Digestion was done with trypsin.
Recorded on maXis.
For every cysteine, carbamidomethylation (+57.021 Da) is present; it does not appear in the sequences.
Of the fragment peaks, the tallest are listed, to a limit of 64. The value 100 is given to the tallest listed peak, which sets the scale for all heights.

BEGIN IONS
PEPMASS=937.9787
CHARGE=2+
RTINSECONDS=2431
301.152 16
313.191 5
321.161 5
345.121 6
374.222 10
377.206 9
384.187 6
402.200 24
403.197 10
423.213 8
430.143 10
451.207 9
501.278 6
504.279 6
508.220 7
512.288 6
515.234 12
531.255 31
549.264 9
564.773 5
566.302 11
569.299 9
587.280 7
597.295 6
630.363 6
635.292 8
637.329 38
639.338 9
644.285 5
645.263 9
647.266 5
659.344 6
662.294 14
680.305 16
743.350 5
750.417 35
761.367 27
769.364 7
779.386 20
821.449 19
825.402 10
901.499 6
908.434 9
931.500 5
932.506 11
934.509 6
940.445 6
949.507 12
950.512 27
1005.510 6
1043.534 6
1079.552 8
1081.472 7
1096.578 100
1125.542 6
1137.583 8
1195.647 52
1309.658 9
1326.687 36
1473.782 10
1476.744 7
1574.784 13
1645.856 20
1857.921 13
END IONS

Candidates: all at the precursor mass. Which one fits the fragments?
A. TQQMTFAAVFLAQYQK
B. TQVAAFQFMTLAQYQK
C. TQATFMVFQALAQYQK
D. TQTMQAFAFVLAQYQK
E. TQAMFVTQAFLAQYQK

Best fit: C
Ion matches (b and y): 6 for A, 6 for B, 18 for C, 6 for D and 10 for E.

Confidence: 99%
Assigned peaks: b3 = 301.152, b4-H2O = 384.187, b4 = 402.200, b5-H2O = 531.255, b5 = 549.264, y4 = 566.302, y5 = 637.329, b6-H2O = 662.294, b6 = 680.305, y6 = 750.417, b7-H2O = 761.367, b7 = 779.386, y7 = 821.449, b8-H2O = 908.434, y8 = 949.507, y9-NH3 = 1079.552, y9 = 1096.578, b10 = 1125.542, y10 = 1195.647, b12 = 1309.658, y11 = 1326.687, y12 = 1473.782, y13 = 1574.784, y14 = 1645.856